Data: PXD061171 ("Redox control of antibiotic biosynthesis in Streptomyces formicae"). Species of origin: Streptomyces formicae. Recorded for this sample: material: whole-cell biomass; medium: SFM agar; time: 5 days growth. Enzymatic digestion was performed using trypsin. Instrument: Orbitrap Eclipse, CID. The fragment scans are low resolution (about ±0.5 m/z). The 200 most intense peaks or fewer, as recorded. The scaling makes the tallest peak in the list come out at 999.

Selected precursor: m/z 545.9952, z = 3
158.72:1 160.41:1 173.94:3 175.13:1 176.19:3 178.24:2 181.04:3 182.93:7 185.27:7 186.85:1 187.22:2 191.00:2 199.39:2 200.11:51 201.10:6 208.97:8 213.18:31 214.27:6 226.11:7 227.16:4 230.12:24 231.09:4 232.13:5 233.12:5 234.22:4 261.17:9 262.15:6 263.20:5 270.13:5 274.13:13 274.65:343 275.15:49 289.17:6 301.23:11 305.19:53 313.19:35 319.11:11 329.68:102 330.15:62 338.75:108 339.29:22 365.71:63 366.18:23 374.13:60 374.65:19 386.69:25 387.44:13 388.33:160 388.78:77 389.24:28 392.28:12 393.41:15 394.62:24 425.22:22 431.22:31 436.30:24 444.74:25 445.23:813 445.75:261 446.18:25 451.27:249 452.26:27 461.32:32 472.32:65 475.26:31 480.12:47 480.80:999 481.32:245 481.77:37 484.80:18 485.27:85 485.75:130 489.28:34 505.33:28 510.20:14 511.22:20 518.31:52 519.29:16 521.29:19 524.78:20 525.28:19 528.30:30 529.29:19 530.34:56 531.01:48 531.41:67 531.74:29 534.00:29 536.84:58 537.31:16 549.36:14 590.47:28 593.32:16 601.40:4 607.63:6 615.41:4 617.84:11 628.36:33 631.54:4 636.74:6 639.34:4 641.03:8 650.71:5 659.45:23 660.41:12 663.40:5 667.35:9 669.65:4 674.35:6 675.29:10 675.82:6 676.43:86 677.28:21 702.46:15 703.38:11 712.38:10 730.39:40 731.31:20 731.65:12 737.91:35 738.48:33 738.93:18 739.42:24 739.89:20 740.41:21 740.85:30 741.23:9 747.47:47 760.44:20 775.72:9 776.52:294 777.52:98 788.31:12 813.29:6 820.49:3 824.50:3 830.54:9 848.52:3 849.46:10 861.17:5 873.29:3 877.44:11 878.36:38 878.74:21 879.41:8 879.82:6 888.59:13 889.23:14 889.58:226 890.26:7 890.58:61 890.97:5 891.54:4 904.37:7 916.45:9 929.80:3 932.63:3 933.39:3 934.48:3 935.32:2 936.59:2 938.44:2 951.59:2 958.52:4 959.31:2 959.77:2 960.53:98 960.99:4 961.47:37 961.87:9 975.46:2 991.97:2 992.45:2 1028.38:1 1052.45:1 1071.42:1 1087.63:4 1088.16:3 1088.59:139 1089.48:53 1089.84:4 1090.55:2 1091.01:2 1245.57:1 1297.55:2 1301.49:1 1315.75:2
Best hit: (+304.21)-GIDWIAQPK(+304.21) [99%]
Formula: C64[13C]14H124N14[15N]4O19 | Error: -0.2 ppm | Share of listed intensity explained: 53% | Backbone bonds with an ion: 7 of 8 | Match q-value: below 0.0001 | From protein: Peptidase S8/S53 domain-containing protein (KY5_5080, A0A291QEW0) | Protein positions: 689-697 | Organism: Streptomyces formicae | Precursor neutral mass: 1634.964 Da
Matched peaks: 274.65 y2²⁺; 338.75 y3²⁺; 388.78 b4²⁺; 445.23 b5²⁺; 451.27 y1; 452.26 y1 13C; 475.26 b2; 480.80 b6²⁺; 530.34 y2-H2O; 590.47 b3; 676.43 y3; 677.28 y3 13C; 730.39 y4-NH3; 731.31 y4-NH3 13C; 747.47 y4; 776.52 b4; 777.52 b4 13C; 889.58 b5; 960.53 b6; 1088.59 b7; 1089.48 b7 13C